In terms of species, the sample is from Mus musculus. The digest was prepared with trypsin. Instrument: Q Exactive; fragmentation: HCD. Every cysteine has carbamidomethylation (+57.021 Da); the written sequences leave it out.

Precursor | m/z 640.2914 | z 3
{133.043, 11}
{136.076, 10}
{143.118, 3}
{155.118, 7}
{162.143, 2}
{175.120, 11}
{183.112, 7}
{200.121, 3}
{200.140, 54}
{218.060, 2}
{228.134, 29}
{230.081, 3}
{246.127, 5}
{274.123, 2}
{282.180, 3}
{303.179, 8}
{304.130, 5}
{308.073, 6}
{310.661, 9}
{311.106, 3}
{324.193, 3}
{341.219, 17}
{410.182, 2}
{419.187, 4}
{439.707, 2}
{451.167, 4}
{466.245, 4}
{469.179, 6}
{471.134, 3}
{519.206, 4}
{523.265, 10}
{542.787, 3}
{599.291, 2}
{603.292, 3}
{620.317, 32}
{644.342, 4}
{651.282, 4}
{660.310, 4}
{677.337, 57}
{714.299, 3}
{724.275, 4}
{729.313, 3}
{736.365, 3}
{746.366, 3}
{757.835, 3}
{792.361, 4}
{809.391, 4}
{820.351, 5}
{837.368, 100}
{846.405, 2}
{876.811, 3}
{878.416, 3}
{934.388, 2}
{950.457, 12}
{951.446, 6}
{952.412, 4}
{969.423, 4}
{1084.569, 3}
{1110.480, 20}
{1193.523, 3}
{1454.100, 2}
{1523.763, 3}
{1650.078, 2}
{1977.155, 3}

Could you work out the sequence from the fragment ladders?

Precursor m/z 640.2914 at 3+ works out to 1917.852 Da neutral mass.

y series, C-terminal residue first, counted from water plus a proton (19.018):
y1 175.120: +156.102 = R
y2 303.179: +128.059 = Q
y3 466.245: +163.066 = Y
y4 523.265: +57.020 = G
y5 620.317: +97.052 = P
y6 677.337: +57.020 = G
y7 837.368: +160.031 = C(+57.02)
y8 950.457: +113.089 = L/I
y9 1110.480: +160.023 = C(+57.02)
Whole peptide (MH+) minus the last y ion: 808.38 = a gap that this step does not resolve

b series, read from the N-terminus, starting from a proton (1.007):
b2 228.134: +227.127 = a mass that would fit A + R, or L/I + N, or Q + V
b3 341.219: +113.085 = L/I
b ion 809.391: +468.172 = a gap that this step does not resolve
b ion 969.423: +160.032 = C(+57.02)

These singly charged ions give only part of the sequence: [227.127 Da]L[468.172 Da]CLCGPGYQR. L is written for L/I.

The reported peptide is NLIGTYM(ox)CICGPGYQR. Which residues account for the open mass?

NL accounts for the 227.127 gap (calc. 227.127).
GTYM(ox) accounts for the 468.172 gap (calc. 468.168).
The peptide's calculated mass is 1917.854 Da.

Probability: 0.99
Matched peaks:
imm C(cam): 133.04
imm Y: 136.08
y1: 175.12
a2: 200.14
internal CG: 218.06
b2: 228.13
internal CI-28: 246.13
internal CI: 274.12
y2: 303.18
internal M(ox)C: 308.07
y5^2: 310.66
internal YM(ox): 311.11
b3-17: 324.19
b3: 341.22
y7^2: 419.19
y3: 466.25
internal GTYM(ox): 469.18
internal YM(ox)C: 471.13
y4: 523.27
y5-17: 603.29
y5: 620.32
b6-18: 644.34
y6-17: 660.31
y6: 677.34
b7-17: 792.36
b7: 809.39
y7-17: 820.35
y7: 837.37
y8: 950.46
b8: 969.42
y9: 1110.48
y10-64: 1193.52